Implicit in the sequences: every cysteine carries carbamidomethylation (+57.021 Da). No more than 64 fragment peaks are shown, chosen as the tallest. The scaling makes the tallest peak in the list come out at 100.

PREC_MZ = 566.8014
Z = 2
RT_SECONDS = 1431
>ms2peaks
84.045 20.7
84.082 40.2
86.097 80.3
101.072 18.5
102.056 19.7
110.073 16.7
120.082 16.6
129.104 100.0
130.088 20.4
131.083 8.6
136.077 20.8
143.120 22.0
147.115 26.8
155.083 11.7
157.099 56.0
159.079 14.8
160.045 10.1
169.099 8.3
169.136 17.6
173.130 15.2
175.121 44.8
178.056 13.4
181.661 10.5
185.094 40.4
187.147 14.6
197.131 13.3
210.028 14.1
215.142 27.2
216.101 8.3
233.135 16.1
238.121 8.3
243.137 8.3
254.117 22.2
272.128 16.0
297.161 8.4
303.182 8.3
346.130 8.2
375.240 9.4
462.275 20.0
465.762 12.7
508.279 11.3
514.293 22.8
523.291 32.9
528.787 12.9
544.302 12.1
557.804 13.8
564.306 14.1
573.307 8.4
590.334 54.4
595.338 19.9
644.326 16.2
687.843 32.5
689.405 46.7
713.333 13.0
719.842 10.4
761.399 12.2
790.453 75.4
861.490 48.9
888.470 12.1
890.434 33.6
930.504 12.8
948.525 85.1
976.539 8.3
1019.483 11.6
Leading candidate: SPSATVQSSLR
Match confidence: firm
Modified residues: none
Chemical formula: C46H81N15O18
Theoretical neutral mass: 1131.5884 Da
Intensity explained: 51%
Backbone bonds with an ion: 9 of 10
Species: Mus musculus
Stretches of unproven order: S9-L10
Labelled peaks: 948.525 = y9 | 86.097 = Imm-L/I | 790.453 = y7 | 157.099 = a2 | 590.334 = y5 | 861.490 = y8 | 689.405 = y6 | 175.121 = y1 | 185.094 = b2 | 523.291 = y10^2 | 514.293 = y10-H2O^2 | 254.117 = b3-H2O | 84.045 = Imm-Q-NH3 | 462.275 = y4 | 101.072 = Imm-Q | 272.128 = b3 | 159.079 = internal SA | 557.804 = precursor-H2O^2 | 465.762 = y9-H2O^2 | 375.240 = y3 | 131.083 = internal SA-CO | 573.307 = y5-NH3 | 216.101 = internal QS

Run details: The sample analysed here came from Mus musculus. Sample details: material: keratinocytes; genotype: Cre-inducible TurboID-MAP3K1 transgenic. The sample was digested using trypsin. Spectra were recorded on Orbitrap Eclipse using HCD fragmentation.